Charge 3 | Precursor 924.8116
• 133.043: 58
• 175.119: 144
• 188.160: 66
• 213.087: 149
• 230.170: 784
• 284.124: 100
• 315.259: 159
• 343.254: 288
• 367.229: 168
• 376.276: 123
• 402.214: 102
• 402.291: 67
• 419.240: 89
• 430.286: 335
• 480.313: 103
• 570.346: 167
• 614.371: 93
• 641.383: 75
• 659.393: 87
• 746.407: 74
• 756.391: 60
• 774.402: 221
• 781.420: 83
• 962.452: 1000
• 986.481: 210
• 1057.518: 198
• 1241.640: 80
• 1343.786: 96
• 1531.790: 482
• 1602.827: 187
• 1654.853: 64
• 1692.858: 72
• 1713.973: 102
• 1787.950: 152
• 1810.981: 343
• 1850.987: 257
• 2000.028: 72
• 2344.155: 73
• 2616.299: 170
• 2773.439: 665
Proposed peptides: {"[+229.1629]-LSPSC[+57.0215]PDALAPK[+229.1629]DPC[+57.0215]TANPFR": 0.99}
Modified residues: a TMT 6/10/11-plex tag on the N-terminus, carbamidomethylation on C5, a TMT 6/10/11-plex tag on K12 and carbamidomethylation on C15
Formula: C115[13C]8H196N30[15N]2O36S2
Share of listed intensity explained: 70%
Bonds covered: 11 of 20
Precursor neutral mass: 2771.413 Da
Residues whose order the peaks leave open: P3-S4, P6-D7, P11-D13, P14-N18, P19-F20
Fragment annotation: 133.04 imm. C(cam), 175.12 y(1), 213.09 PD internal, 230.17 tag ion, 284.12 PDA internal, 315.26 a(1), 343.25 b(1), 402.21 y(3)-NH3, 402.29 a(2), 419.24 y(3), 430.29 b(2), 570.35 PK[+229.1629]D internal, 614.37 b(4), 641.38 APK[+229.1629]D internal, 746.41 a(5), 756.39 b(5)-H2O, 774.40 b(5), 962.45 y(8), 986.48 b(7), 1057.52 b(8), 1241.64 b(10), 1531.79 y(11), 1602.83 y(12), 1810.98 b(13)

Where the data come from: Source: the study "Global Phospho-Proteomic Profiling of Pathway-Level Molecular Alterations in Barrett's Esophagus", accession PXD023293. This sample is of Homo sapiens origin. Sample conditions: material: esophageal biopsy; multiplexed: Barrett's esophagus, paired adjacent normal and non-Barrett's control biopsies. Enzymatic digestion was performed using trypsin. Source instrument: Q Exactive HF-X. The peak lists were processed by MaxQuant, which moves fragments of known charge to their 1+ m/z.